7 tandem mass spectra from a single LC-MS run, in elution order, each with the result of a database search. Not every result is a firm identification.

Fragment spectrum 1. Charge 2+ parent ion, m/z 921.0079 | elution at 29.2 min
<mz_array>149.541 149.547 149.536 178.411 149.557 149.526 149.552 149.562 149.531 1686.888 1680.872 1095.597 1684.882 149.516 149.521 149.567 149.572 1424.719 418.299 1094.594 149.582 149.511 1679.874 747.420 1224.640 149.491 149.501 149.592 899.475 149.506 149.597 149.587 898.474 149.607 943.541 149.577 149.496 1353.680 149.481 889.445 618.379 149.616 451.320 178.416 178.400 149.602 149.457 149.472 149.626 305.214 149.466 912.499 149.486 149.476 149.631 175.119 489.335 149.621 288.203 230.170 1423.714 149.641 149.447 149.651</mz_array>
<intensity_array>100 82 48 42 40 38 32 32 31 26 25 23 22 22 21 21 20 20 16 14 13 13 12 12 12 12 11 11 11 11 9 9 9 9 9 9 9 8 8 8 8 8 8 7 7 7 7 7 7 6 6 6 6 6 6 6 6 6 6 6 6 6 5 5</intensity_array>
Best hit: [+304.2071]-LAEEPVPQAGQELR, probability 85%
Assigned peaks:
ion	m/z
y_1	175.119
y_2	288.203
intact tag	305.214
b_1	418.299
b_2	489.335
b_3	618.379
b_4	747.420
y_8	898.474
p-NH3^2	912.499
b_6	943.541
y_10	1094.594
y_13	1423.714

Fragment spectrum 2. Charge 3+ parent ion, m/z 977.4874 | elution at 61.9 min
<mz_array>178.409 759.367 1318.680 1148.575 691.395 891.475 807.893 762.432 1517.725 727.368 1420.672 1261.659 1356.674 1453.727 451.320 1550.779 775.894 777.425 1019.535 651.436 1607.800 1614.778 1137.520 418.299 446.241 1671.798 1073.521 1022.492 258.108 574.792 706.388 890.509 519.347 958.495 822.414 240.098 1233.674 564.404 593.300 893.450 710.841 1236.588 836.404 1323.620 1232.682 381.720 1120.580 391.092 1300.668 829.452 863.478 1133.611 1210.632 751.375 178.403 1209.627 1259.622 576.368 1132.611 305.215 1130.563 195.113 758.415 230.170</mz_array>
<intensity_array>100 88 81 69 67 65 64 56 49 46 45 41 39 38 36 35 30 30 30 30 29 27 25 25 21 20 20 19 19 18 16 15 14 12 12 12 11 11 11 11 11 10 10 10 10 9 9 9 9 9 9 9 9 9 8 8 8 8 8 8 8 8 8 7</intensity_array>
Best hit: [+304.2071]-C[+57.0215]QLALQNVC[+57.0215]DDVDNDDVSLK[+304.2071] via the M+1 peak, probability 35%; or [+304.2071]-C[+57.0215]QLALQ[+0.9840]NVC[+57.0215]DDVDNDDVSLK[+304.2071], probability 30%; or [+304.2071]-C[+57.0215]QLALQN[+0.9840]VC[+57.0215]DDVDNDDVSLK[+304.2071], probability 15%
Assigned peaks, taking the likeliest candidate:
ion	m/z
intact tag	305.215
y_1	451.320
y_2	564.404
b_2	593.300
y_3	651.436
b_3	706.388
b_4	777.425
y_19^3	822.414
b_5	890.509
b_7	1132.611
b_7 M+1	1133.611
y_8	1209.627
y_8 M+1	1210.632

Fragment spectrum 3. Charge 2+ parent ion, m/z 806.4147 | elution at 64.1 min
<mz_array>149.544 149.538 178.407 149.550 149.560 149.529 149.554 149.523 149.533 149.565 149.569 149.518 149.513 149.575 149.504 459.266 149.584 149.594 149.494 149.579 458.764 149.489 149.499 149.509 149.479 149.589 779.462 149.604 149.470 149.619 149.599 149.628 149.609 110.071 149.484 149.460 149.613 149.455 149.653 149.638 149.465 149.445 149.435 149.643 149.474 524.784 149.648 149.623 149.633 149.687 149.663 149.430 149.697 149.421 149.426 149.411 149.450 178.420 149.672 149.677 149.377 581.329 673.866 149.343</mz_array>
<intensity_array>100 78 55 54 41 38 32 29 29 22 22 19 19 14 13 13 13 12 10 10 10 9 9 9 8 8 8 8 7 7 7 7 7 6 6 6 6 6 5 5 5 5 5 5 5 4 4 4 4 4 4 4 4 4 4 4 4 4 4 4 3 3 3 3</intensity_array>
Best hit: unassigned

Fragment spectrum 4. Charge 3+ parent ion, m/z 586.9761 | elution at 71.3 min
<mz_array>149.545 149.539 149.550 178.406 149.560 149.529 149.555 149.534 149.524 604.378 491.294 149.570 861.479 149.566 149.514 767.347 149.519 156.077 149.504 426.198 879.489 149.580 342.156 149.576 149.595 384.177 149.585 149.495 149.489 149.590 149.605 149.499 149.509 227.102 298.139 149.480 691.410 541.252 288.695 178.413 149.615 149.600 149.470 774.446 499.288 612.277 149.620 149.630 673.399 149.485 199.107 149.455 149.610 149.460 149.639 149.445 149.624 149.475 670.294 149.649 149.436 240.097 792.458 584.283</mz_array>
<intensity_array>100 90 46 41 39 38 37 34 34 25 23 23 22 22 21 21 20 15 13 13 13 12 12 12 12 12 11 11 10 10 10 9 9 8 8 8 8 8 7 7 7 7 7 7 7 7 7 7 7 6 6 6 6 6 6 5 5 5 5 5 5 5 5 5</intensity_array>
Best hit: [+304.2071]-WLSTSIPEAQWH, probability 99%
Assigned peaks:
ion	m/z
y_1	156.077
y_2	342.156
y_6^2	384.177
b_1	491.294
y_4	541.252
b_2	604.378
y_5	670.294
b_3-H2O	673.399
b_3	691.410
y_6	767.347
b_4-H2O	774.446
b_4	792.458
b_5-H2O	861.479
b_5	879.489

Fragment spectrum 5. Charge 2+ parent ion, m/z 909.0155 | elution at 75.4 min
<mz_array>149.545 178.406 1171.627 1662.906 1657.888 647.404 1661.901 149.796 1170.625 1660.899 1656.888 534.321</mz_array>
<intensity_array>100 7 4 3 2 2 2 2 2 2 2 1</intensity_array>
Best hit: [+304.2071]-TAGIPTLPWSGSGLR, probability 60%
Assigned peaks:
ion	m/z
b_3	534.321
b_4	647.404
y_11	1170.625

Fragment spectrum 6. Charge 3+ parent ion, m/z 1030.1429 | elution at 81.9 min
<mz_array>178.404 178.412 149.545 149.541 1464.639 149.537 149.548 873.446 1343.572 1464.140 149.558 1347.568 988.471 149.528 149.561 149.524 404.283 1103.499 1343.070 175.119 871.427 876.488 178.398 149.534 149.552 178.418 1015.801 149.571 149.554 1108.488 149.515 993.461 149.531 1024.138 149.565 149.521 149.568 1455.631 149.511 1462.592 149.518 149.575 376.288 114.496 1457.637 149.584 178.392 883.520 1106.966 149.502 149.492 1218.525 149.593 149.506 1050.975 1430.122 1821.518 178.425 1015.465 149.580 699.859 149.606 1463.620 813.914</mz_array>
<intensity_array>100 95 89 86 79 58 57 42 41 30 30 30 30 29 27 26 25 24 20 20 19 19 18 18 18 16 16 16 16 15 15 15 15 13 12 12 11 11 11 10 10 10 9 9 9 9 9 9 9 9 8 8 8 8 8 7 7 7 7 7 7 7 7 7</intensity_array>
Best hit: [+304.2071]-VWTANPQQFVEDEDDDTFSYTVR with a sodium ion in place of a proton (+21.982 Da) (unlocalised), probability 40%
Assigned peaks:
ion	m/z
y_1	175.119
a_1	376.288
b_1	404.283
y_7	873.446
b_5	876.488
y_8	988.471
p-H2O^3	1024.138
y_9	1103.499
y_18^2	1106.966
y_10	1218.525
y_22^2	1343.070
y_22^2 M+1	1343.572
y_11	1347.568
y_12	1462.592

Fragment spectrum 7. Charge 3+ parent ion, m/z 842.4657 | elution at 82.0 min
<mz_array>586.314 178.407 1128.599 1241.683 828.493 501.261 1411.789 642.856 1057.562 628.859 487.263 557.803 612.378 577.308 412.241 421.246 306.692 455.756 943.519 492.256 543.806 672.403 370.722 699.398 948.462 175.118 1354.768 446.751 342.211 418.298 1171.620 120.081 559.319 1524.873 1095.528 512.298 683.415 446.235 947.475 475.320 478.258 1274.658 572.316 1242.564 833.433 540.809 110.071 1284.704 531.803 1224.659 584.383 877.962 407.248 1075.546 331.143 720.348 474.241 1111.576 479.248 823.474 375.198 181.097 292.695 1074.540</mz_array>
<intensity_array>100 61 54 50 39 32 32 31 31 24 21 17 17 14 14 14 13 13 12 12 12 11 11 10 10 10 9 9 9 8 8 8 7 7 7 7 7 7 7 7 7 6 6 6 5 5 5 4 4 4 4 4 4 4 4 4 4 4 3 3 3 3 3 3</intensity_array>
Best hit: [+304.2071]-IGHAGTC[+57.0215]LGILANDGVLLAAER, probability 99%
Assigned peaks:
ion	m/z
imm H	110.071
y_1	175.118
b_3^2	306.692
internal C[+57.0215]LG	331.143
b_4^2	342.211
b_5^2	370.722
y_3	375.198
b_6-H2O^2	412.241
b_1	418.298
b_6^2	421.246
y_4	446.235
b_2	475.320
b_7-H2O^2	492.256
b_7^2	501.261
b_8^2	557.803
y_5	559.319
b_9-H2O^2	577.308
a_3	584.383
b_9^2	586.314
b_3	612.378
b_10^2	642.856
y_6	672.403
b_4	683.415
b_11^2	699.398
b_6-H2O	823.474
y_8	828.493
b_15^2	877.962
y_9	943.519
y_10	1057.562
y_11-NH3	1111.576
y_11	1128.599
b_9	1171.620
y_12-NH3	1224.659
y_12	1241.683
b_10	1284.704
y_13	1354.768
y_14	1411.789
y_15	1524.873

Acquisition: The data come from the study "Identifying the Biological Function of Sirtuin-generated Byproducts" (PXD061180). Sample: Homo sapiens. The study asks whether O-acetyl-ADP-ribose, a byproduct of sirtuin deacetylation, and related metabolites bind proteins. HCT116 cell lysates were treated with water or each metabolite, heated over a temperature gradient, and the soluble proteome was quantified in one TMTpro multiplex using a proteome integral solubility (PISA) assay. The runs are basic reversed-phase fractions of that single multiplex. Sample conditions: strain: HCT116; material: cell lysate; extract: soluble fraction after 48-58 °C heat gradient; multiplexed treatments: water control, O-acetyl-ADP-ribose, ADP-ribose, nicotinamide, NAD, AMP (1 mM each). Enzyme: trypsin. Fragmentation was carried out by HCD, with Orbitrap Fusion Lumos as the instrument.